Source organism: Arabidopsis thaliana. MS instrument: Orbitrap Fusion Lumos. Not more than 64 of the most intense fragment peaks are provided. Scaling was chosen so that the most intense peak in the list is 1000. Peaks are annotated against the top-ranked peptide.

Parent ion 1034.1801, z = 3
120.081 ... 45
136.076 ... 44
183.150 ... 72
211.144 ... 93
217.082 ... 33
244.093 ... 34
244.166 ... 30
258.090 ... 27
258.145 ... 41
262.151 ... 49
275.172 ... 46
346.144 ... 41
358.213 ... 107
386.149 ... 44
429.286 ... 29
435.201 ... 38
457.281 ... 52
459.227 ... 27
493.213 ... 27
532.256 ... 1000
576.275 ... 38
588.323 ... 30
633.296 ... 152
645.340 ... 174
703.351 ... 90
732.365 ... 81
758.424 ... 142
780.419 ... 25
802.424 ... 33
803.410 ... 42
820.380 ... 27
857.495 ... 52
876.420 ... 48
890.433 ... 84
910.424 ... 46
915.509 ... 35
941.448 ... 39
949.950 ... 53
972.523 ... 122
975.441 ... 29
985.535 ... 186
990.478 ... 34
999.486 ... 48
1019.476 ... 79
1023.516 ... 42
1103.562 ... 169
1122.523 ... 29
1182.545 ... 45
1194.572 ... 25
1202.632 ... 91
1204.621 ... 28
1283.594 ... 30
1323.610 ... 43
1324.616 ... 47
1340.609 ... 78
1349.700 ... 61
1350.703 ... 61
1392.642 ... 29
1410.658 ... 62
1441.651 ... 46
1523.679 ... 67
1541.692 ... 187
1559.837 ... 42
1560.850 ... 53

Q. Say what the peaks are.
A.
| m/z | ion |
|---|---|
| 275.172 | y2+ |
| 435.201 | y3+ |
| 532.256 | y4+ |
| 645.340 | y5+ |
| 758.424 | y6+ |
| 857.495 | y7+ |
| 972.523 | y8+ |
| 1103.562 | y9+ |
| 1202.632 | y10+ |
| 1349.700 | y11+ |
| 1559.837 | y13+ |
| 780.419 | y13++ |
| 217.082 | b2+ |
| 910.424 | b8+ |
| 1023.516 | b9+ |
| 1194.572 | b11+ |
| 1323.610 | b12+ |
| 1410.658 | b13+ |
| 1541.692 | b14+ |
| 876.420 | b16++ |
| 949.950 | b17++ |
| 999.486 | b18++ |
| 1122.523 | b20++ |
| 258.145 | y2-NH3+ |
| 1392.642 | b13-H2O+ |
| 1523.679 | b14-H2O+ |
| 941.448 | b17-NH3++ |
| 990.478 | b18-H2O++ |
| 183.150 | internal PL-CO |
| 211.144 | internal PL |
| 244.093 | internal QD |
| 258.090 | internal PC(cam) |
| 346.144 | internal VMD |
| 358.213 | internal PLF |
| 386.149 | internal PC(cam)Q |
| 457.281 | internal PLFV |
| 459.227 | internal MDVI |
| 493.213 | internal FVMD |
| 588.323 | internal PLFVM |
| 703.351 | internal PLFVMD |
| 120.081 | imm F |
| 1324.616 | b12+ M+1 |
| 1350.703 | y11+ M+1 |
| 1560.850 | y13+ M+1 |

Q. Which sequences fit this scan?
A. SEQDTLVHLGNESMPLFVMDVIIPC(cam)QK, 0.99

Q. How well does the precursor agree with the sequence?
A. Using the theoretical m/z of 1034.1766, one obtains an error of +3.4 ppm.

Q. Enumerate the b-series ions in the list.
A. b2, b8, b9, b11, b12, b13, b14, b16, b17, b18 and b20.